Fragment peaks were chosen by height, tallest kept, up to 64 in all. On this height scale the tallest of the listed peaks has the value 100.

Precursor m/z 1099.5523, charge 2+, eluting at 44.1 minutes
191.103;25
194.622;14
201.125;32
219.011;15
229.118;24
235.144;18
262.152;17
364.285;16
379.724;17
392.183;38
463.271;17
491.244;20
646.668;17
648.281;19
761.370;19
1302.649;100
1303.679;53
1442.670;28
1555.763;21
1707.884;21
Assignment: EVYVYELPSMLLIEDQEK
Probability correct: 90%
Chemical formula: C100H156N20O33S
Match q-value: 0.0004
Neutral mass: 2197.090 Da
Order not fixed by the main ion series: E1-V2, Y5-L7, P8-L12, E14-K18
Fragment ions: 201.125 a2; 229.118 b2; 392.183 b3; 491.244 b4; 648.281 y5; 761.370 y6; 1302.649 y11; 1707.884 y14

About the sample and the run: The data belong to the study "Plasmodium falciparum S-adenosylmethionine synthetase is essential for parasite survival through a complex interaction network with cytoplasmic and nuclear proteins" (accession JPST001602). Sample details: organism: Plasmodium falciparum; strain: NF54; extract: streptavidin pull-down of biotinylated proteins; method: nanoLC-MS/MS Orbitrap Exploris 480 DDA positive mode. Digestion protease: trypsin. Fragmentation was done with HCD.